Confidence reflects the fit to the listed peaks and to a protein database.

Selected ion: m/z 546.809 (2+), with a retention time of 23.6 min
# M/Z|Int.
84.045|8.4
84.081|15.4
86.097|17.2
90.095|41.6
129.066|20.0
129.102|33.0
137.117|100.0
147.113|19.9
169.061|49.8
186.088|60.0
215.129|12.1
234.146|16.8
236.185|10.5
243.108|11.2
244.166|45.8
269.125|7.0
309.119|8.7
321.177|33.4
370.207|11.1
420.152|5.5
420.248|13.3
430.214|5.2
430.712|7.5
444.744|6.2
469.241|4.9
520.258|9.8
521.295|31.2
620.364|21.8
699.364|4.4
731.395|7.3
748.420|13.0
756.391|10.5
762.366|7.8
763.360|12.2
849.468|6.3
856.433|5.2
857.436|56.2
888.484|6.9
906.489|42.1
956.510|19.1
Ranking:
* K[Label:13C(6)15N(2)]VTGTLDANR[Label:13C(6)15N(4)] (0.99)
Mods: a heavy SILAC label on K1 and a heavy SILAC label on R10
Share of listed intensity explained: 16%
Protein: Fascin (Fscn1, Q61553)
Location: 399-408
Observed mass: 1091.603 Da
Residues the ladder does not order: T5-D7, A8-R10
Assigned peaks: 86.097 (immonium L/I); 236.185 (b(2)); 370.207 (y(3)); 699.364 (y(6)); 756.391 (y(7)); 857.436 (y(8)); 956.510 (y(9))

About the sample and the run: Material from Mus musculus was analysed. Conditions of this sample: material: nuclear extract; extract: GFP-trap immunoprecipitate. Digestion enzyme: trypsin. Acquisition details: instrument Q Exactive HF-X, fragmentation HCD.